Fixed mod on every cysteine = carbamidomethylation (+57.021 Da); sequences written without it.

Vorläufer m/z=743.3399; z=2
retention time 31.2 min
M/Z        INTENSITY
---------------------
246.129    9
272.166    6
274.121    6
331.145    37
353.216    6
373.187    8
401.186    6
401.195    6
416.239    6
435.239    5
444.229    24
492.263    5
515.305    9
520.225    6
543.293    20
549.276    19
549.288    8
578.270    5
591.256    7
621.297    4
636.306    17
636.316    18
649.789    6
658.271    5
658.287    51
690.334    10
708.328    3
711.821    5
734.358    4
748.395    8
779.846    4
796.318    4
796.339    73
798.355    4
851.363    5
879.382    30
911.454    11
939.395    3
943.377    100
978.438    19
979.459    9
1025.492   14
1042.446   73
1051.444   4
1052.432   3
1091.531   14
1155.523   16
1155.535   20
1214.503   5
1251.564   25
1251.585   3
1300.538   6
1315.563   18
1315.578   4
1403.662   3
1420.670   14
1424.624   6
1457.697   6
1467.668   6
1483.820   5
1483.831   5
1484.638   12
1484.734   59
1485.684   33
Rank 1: AVCLVM(+15.99)CSGGYPR - 0.99
Mods: oxidation on M6; Theoretical neutral mass: 1484.6574 Da; Precursor mass error: +5.3 ppm; Explained intensity: 61%; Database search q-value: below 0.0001; From protein: Phosphoribosylamine--glycine ligase (purD, A0A3M7LCL0); Neutral mass: 1484.665 Da; Order taken from the database: A1-V2, P12-R13
Peak identities: 246.129 -> int. CL-CO, 274.121 -> int. CL, 331.145 -> b3, 435.239 -> y3, 444.229 -> b4, 492.263 -> y4, 515.305 -> a5, 520.225 -> int. CLVM(+15.99), 543.293 -> b5, 549.276 -> y5, 578.270 -> y10²⁺, 636.306 -> y6, 658.287 -> y11²⁺, 690.334 -> b6, 796.339 -> y7, 879.382 -> y8-CH4SO, 943.377 -> y8, 1042.446 -> y9, 1051.444 -> b10, 1091.531 -> y10-CH4SO, 1155.523 -> y10, 1214.503 -> b11, 1251.564 -> y11-CH4SO, 1315.563 -> y11

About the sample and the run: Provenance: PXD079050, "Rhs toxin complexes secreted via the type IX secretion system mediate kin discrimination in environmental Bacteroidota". The sample was sourced from Chryseobacterium nematophagum. Conditions of this sample: material: culture supernatant (secreted proteins); time: overnight culture; extract: TCA precipitation. The digesting enzyme was trypsin. Run on timsTOF HT.